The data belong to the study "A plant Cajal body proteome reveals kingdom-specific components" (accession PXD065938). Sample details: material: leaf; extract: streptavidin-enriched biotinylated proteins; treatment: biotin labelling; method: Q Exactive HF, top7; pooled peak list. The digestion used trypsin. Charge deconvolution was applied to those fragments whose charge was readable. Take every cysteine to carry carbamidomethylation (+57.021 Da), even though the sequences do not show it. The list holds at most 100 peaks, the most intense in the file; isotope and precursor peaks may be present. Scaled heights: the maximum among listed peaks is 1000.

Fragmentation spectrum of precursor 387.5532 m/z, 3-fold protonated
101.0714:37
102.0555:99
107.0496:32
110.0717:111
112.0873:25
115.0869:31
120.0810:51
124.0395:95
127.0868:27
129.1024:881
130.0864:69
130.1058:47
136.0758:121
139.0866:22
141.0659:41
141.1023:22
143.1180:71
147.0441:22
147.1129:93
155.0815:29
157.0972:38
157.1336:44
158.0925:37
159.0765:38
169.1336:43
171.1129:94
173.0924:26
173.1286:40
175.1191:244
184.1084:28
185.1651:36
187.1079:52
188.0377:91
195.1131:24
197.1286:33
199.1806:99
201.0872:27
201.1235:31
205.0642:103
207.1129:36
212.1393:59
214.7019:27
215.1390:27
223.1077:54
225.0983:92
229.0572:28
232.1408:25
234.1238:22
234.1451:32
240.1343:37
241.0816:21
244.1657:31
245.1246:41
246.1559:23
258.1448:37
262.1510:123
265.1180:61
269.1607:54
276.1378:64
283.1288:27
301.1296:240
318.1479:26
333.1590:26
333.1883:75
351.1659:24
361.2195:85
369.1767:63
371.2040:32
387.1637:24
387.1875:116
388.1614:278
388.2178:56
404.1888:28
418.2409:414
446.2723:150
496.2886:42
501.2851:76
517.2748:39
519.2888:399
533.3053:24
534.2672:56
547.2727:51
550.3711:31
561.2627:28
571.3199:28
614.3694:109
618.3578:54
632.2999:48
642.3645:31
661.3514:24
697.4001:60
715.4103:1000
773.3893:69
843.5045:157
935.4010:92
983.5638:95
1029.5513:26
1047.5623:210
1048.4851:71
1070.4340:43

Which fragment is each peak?
175.1191 = y1 +R | 262.1510 = y2 +S | 361.2195 = y3 +V | 418.2409 = y4 +G | 519.2888 = y5 +T | 618.3578 = y6 +V | 715.4103 = y7 +P | 843.5045 = y8 +K | 1047.5623 = y10 +GM(ox) | 171.1129 = b2 +LG | 318.1479 = b3 +M(ox) | 642.3645 = b6 +KPV | 158.0925 = y1-NH3 | 245.1246 = y2-NH3 | 697.4001 = y7-H2O | 983.5638 = y10-CH4SO | 1029.5513 = y10-H2O | 143.1180 = a2 | 614.3694 = a6 | 240.1343 = internal VTG-H2O | 258.1448 = internal VTG | 333.1590 = internal GM(ox)K | 112.0873 = R-NH3 immonium

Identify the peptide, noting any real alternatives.
LGM(ox)KPVTGVSR (confidence 0.99)

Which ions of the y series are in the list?
y1, y2, y3, y4, y5, y6, y7, y8 and y10.